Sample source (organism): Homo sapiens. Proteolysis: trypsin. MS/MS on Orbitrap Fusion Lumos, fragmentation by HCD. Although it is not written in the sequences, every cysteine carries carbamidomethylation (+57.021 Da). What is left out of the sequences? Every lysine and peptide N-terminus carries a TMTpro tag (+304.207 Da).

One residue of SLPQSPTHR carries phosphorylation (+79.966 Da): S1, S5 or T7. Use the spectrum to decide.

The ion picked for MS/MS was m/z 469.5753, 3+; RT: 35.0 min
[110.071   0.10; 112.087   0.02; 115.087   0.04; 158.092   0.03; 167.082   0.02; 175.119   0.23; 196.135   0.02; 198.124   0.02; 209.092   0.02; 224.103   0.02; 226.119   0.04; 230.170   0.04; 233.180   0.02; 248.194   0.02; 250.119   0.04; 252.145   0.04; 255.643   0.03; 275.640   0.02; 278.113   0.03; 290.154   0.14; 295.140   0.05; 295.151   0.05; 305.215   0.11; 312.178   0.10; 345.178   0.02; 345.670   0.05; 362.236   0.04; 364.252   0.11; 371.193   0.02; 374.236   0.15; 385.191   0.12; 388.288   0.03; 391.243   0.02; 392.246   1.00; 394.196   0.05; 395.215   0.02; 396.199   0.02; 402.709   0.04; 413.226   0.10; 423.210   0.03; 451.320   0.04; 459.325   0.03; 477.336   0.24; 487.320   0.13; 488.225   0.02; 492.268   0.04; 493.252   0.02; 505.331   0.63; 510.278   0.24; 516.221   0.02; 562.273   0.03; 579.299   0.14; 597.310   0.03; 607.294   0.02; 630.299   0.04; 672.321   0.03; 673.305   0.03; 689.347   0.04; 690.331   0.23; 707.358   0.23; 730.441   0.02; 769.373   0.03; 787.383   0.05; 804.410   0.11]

The residue carrying it is S5: SLPQS(+79.97)PTHR. y4 2+ at 255.643, y3 at 413.226 and y4 at 510.278 can be explained by S5 but not by T7. Ion(s) b1 at 392.246, b2 at 505.331 and b4 at 730.441: match for S5, no match for S1.

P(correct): 99%
Interpreted peaks: 392.246 b1, 505.331 b2, 510.278 y4, 477.336 a2, 175.119 y1, 707.358 y6-H3PO4, 579.299 y5-H3PO4, 290.154 y5-H3PO4 2+, 487.320 b2-H2O, 305.215 intact tag, 804.410 y7-H3PO4, 364.252 a1, 312.178 y2, 413.226 y3, 110.071 immonium H, 295.151 y2-NH3, 226.119 int. PQ, 402.709 y7-H3PO4 2+, 492.268 y4-H2O, 255.643 y4 2+, 158.092 y1-NH3, 493.252 y4-NH3, 112.087 immonium R-NH3, 395.215 y3-H2O, 730.441 b4, 396.199 y3-NH3, 198.124 int. PQ-CO